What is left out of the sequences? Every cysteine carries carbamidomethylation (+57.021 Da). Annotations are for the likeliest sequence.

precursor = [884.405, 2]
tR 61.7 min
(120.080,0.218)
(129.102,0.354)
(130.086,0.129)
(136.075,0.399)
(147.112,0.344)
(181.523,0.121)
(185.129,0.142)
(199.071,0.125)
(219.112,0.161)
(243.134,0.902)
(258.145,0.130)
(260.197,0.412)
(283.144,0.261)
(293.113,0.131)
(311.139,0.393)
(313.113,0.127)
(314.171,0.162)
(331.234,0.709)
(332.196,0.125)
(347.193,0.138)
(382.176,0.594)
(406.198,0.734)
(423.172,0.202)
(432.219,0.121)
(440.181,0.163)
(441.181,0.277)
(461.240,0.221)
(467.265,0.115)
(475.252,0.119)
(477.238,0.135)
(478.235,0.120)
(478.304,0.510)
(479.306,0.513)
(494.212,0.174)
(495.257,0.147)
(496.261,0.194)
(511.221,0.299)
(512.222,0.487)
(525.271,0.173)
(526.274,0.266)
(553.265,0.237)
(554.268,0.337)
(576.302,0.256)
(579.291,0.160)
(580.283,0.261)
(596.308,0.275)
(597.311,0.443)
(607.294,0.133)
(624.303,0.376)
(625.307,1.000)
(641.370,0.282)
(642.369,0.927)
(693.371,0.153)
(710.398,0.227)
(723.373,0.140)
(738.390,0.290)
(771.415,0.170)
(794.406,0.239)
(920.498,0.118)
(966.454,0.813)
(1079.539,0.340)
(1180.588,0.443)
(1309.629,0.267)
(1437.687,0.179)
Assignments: 120.08 immonium F | 129.10 y1-H2O | 130.09 y1-NH3 | 147.11 y1 | 258.15 y2-H2O | 313.11 b4-H2O | 347.19 y3 | 475.25 y4 | 576.30 y5 | 723.37 y6 | 794.41 y7 | 966.45 y9 | 1079.54 y10 | 1180.59 y11 | 1309.63 y12 | 1437.69 y14
Putative IDs:
1. GGSEGAETLGDAFTQAEK - 99%
Mods: none
Monoisotopic mass: 1766.7959 Da
Share of listed intensity explained: 22%
Backbone bonds with an ion: 11 of 17
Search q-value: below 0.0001
Protein: Uncharacterized protein (TGME49_255300, S8F6K4)
Observed mass: 1766.795 Da
Order not shown by the fragments: G1-E4, G5-A6, G10-D11, A16-E17

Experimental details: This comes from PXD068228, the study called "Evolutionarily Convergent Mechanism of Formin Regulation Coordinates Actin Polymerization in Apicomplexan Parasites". In terms of species, the sample is from Toxoplasma gondii ME49. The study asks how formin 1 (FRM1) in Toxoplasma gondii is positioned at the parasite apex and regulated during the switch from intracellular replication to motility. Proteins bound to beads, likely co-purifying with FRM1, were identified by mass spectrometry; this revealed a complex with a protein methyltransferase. Experimental condition: strain: ME49; extract: in-gel tryptic digest. Protease for the digest: trypsin. Mass spectrometer: Orbitrap Eclipse.